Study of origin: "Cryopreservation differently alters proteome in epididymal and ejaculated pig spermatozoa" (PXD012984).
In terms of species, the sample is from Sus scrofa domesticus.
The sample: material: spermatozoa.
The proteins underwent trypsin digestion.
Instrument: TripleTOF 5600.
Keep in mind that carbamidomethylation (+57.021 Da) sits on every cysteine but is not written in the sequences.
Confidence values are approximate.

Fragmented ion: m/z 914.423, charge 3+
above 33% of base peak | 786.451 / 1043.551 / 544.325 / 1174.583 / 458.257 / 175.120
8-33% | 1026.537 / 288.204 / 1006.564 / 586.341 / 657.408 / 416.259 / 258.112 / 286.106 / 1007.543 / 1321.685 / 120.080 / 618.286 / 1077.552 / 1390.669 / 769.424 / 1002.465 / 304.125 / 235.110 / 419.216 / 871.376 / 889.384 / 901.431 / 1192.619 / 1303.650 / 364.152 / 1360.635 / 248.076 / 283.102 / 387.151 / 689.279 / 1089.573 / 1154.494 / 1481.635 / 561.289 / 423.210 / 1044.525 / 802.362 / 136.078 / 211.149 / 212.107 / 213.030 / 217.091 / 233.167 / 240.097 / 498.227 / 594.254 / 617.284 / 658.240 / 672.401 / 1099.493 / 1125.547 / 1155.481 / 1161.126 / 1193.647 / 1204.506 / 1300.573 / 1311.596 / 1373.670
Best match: TSDPSNSLSLSDFSEMQEELQQLR (99%)
Formula: C113H181N31O46S
Theoretical neutral mass: 2740.2498 Da
Intensity explained: 56%
Bond coverage: 15 of 23
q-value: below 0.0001
Fragment annotation:
immonium F	120.080
y1+	175.120
int. FS	235.110
int. QE-H2O	240.097
int. QE	258.112
b3-H2O+	286.106
y2+	288.204
int. FSE	364.152
int. QEE	387.151
y3+	416.259
y7++	458.257
y4+	544.325
y5+	657.408
b7+	689.279
y6-NH3+	769.424
y6+	786.451
b8+	802.362
b9-H2O+	871.376
b9+	889.384
b10+	1002.465
y8-NH3+	1026.537
y8+	1043.551
y9+	1174.583
y10+	1303.650
y23-H2O++	1311.596
y11+	1390.669